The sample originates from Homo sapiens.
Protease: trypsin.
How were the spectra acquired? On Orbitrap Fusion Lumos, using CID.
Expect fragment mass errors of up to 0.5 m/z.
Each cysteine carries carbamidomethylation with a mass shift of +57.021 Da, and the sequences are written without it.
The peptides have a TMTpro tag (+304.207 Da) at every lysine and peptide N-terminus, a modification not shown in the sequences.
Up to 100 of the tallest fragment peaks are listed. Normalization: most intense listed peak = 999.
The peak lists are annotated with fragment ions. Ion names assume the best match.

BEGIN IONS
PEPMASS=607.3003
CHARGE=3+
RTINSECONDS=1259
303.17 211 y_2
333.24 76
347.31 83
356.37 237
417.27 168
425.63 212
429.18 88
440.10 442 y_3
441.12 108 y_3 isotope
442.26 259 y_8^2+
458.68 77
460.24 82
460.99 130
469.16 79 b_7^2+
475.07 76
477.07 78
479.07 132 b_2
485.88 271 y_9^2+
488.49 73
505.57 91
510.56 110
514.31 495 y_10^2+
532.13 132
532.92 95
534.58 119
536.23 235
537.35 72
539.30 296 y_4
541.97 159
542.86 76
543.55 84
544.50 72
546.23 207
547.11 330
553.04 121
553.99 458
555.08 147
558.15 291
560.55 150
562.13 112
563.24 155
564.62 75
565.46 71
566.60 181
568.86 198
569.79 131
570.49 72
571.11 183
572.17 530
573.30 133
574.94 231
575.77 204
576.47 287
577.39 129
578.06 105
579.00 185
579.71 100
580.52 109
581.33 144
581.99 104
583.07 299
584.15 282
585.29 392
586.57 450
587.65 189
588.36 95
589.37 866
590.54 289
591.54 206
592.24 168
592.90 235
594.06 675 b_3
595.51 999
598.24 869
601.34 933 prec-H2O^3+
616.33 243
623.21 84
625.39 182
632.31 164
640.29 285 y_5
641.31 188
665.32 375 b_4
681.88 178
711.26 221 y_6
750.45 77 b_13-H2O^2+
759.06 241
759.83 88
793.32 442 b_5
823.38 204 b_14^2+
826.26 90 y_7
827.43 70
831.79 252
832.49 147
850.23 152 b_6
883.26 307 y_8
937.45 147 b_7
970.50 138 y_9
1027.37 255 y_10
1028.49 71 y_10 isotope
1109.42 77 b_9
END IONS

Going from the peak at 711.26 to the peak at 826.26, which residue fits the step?
The spacing of 115.00 matches aspartate (D), whose residue mass is 115.03.

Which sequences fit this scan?
SSDAQGSGDATVHQR
How sure: high, 99%
Other possibilities: none close

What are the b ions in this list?
b2, b3, b4, b5, b6, b7, b9 and b14.

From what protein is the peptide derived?
Band 4.1-like protein 4A (EPB41L4A, Q9HCS5), residues 631 to 645.

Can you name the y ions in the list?
y2, y3, y4, y5, y6, y7, y8, y9 and y10.

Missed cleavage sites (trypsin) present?
No.